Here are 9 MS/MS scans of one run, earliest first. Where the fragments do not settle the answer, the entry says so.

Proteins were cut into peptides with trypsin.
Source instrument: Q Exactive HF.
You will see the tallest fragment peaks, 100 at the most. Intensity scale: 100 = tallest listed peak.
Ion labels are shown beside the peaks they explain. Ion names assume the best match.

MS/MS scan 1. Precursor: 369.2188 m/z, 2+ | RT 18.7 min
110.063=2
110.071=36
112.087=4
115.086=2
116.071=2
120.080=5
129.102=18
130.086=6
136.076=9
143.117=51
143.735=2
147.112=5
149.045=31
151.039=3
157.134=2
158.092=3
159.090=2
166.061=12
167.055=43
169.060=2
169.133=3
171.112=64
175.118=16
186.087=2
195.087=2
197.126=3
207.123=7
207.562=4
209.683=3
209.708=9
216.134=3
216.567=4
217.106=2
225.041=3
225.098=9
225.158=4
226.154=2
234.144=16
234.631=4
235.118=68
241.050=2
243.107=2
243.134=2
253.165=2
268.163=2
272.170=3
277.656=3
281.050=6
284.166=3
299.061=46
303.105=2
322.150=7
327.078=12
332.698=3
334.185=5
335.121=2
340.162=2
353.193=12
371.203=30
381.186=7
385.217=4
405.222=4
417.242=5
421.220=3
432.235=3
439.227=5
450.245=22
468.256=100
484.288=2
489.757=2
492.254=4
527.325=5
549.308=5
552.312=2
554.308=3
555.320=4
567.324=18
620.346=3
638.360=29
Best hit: not identified

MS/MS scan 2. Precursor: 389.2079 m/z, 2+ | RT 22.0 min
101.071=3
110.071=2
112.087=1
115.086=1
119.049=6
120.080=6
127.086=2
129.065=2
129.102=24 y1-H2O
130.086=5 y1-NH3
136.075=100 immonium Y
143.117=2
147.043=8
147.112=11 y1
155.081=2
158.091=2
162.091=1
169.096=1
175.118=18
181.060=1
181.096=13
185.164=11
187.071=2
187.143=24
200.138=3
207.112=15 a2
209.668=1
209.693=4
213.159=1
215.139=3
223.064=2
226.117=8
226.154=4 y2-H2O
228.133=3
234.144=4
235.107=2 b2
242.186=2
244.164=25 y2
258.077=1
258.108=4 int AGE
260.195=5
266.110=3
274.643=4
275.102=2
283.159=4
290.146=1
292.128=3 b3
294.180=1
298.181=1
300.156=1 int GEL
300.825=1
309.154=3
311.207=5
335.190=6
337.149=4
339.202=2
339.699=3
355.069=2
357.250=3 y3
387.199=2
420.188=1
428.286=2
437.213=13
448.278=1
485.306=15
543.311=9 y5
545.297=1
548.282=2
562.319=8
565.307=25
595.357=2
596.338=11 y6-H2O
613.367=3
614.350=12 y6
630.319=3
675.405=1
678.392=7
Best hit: YAGELPK (confidence 0.90)
Backbone bonds with an ion: 6 of 6

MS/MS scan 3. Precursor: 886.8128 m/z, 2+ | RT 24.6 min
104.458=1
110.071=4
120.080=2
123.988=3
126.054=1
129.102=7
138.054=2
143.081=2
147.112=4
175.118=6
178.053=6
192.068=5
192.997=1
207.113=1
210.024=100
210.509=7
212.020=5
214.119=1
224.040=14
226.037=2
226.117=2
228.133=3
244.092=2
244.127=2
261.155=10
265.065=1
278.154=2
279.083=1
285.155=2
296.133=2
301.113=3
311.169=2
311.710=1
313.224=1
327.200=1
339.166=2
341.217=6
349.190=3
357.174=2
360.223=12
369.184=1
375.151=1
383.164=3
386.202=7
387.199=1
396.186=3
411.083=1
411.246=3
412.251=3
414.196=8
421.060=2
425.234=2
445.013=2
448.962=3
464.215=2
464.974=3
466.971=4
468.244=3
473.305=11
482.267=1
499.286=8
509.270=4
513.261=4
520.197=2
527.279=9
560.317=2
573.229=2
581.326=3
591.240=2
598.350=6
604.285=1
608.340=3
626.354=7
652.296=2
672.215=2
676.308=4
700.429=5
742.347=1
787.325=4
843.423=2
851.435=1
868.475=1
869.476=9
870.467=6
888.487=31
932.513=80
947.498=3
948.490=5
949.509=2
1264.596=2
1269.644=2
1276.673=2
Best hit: none found

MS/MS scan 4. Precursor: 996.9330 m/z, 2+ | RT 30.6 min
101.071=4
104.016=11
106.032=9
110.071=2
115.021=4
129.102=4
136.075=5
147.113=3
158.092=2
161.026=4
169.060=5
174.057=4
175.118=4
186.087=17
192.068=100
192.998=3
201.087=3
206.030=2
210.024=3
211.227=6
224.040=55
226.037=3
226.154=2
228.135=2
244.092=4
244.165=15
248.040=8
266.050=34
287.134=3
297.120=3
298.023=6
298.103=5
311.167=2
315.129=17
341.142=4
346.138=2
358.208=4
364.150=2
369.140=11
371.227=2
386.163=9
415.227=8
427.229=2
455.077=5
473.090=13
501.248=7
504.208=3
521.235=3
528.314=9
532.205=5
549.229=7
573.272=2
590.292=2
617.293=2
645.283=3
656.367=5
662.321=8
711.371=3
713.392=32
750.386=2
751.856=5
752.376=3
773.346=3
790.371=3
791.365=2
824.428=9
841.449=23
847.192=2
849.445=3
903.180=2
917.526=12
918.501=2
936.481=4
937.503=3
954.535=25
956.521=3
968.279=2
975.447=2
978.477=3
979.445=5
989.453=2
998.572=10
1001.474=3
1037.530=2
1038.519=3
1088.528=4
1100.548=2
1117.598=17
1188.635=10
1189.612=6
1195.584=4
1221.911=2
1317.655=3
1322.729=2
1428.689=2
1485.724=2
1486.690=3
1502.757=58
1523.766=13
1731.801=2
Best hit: unassigned

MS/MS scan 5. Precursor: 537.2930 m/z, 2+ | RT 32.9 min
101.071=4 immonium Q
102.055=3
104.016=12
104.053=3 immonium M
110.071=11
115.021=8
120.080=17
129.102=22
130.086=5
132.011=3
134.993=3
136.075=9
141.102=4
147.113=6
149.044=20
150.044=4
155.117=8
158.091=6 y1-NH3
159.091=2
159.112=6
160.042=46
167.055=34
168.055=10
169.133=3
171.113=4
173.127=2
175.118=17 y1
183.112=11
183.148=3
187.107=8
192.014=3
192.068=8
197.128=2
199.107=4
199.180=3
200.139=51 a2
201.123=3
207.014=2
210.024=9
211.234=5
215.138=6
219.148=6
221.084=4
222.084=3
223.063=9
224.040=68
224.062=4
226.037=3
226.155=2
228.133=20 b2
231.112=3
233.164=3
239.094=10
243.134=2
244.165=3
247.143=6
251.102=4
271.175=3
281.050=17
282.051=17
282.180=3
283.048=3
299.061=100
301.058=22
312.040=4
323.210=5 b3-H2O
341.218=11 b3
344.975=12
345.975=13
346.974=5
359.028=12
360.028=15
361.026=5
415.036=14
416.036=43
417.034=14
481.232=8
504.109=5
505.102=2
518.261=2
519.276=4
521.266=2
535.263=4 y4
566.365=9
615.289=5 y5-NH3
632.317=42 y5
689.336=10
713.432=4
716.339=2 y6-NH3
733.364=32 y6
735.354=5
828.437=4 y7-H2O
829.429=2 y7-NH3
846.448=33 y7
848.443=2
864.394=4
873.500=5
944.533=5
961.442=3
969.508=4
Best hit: NLLTPTQMR (confidence 0.85); alternatively another sequence or form (confidence 0.15)
Backbone bonds with an ion: 5 of 8

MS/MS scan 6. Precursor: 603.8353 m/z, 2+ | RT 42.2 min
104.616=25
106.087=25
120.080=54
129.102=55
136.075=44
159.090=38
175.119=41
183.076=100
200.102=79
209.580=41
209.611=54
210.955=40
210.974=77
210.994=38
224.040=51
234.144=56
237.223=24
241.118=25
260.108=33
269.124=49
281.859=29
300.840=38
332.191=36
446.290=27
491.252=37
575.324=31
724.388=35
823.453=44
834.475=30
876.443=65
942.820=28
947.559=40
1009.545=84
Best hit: no peptide assigned

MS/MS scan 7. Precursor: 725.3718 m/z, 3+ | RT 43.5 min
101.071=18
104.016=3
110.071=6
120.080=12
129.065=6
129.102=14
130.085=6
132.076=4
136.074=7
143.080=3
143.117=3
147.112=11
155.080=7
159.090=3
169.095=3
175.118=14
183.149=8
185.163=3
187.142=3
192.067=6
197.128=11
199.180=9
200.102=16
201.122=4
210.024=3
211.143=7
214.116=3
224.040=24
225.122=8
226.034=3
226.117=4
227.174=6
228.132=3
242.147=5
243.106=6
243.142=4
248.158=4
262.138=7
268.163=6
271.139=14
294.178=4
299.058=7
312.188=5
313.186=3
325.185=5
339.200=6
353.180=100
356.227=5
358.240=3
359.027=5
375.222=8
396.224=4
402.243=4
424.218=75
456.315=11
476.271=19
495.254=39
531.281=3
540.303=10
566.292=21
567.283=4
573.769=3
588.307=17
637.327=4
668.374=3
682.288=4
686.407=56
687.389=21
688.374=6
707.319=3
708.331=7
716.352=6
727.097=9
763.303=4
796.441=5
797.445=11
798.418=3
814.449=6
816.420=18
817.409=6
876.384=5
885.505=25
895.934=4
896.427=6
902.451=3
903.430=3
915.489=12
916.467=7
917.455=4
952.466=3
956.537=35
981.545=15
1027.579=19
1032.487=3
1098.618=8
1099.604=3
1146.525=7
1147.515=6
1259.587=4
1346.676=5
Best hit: none found

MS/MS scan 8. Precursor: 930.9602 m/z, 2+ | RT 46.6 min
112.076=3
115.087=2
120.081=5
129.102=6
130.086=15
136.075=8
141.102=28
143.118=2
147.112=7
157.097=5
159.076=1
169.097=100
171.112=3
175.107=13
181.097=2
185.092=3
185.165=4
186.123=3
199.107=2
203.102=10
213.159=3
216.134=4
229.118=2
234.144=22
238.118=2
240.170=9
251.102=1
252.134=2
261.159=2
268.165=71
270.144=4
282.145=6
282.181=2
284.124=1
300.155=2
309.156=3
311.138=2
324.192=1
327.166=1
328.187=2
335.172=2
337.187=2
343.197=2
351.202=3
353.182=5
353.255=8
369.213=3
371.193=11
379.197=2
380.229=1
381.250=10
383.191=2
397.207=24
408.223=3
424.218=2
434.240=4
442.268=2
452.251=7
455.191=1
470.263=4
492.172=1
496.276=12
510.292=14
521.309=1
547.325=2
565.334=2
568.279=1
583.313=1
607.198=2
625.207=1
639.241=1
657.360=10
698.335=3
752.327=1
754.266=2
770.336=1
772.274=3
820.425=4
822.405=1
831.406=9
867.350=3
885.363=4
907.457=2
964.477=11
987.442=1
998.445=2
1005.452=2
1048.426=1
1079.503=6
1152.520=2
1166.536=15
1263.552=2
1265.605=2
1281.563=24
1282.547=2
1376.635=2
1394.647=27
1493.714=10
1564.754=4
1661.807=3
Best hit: no reliable match

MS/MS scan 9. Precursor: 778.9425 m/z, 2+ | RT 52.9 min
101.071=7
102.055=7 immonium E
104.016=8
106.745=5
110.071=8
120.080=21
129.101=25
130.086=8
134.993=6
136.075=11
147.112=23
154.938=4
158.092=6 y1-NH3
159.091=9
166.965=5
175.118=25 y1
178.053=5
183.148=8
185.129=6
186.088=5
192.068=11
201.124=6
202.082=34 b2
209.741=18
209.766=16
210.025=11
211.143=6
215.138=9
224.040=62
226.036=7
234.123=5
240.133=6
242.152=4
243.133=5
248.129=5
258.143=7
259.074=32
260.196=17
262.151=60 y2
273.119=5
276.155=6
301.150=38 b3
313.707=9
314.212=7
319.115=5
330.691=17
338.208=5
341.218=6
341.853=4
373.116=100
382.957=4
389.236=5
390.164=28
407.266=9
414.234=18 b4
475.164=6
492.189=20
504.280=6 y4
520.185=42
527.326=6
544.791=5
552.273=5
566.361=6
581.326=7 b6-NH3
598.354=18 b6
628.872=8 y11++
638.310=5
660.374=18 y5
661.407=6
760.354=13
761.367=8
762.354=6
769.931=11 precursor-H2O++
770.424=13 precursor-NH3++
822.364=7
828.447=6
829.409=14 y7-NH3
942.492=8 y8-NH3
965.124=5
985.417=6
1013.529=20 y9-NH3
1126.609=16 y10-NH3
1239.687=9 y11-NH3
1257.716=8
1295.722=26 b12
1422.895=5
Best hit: SNVLLAIADRIESR (confidence 0.99)
Backbone bonds with an ion: 8 of 13